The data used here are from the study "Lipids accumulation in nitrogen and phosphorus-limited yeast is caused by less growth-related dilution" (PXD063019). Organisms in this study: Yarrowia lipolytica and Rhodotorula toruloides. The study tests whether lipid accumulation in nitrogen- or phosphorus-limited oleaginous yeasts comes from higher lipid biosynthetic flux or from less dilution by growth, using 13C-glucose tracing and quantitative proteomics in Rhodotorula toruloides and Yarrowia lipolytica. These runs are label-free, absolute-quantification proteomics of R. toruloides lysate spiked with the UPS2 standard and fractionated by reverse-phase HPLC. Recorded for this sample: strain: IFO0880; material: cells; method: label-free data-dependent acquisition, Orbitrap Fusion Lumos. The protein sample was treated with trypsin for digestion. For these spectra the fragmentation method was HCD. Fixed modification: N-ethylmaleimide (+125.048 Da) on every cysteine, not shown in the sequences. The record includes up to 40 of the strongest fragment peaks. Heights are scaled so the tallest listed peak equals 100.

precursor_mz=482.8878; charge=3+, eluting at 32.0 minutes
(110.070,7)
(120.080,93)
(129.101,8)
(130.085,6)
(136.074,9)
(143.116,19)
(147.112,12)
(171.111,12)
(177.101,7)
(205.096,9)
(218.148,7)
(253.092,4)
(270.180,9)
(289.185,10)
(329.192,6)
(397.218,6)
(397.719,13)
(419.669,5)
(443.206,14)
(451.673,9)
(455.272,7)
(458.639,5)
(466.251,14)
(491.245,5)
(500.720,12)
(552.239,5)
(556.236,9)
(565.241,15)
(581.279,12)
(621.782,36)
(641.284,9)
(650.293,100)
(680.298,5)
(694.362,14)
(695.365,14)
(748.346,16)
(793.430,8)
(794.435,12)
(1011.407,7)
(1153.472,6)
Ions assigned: y1 +K = 147.112, y2 +A = 218.148, y3 +A = 289.185, y5 +SD = 491.245, y8 +GAE = 748.346, y9++ +H = 443.206, y10++ +D = 500.720, y11++ +E = 565.241, y12++ +L = 621.782, y13++ +G = 650.293, b2 +FG = 205.096, y1-H2O = 129.101, y1-NH3 = 130.085, y11-H2O++ = 556.236, y13-H2O++ = 641.284, a2 = 177.101, int(DH) = 253.092, imm(H) = 110.070, imm(F) = 120.080
Possible identities:
#1 FGLEDHGAESDAAK (99%)
Monoisotopic mass: 1445.6423 Da; Bonds covered: 10 of 13; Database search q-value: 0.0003
Probably mixed in: GLVLDHGPR, 2+, precursor 482.27. Ions: b2 = 171.111, b3 = 270.180, y3 = 329.192, y4 = 466.251, y5 = 581.279, y6 = 694.362, y7 = 793.430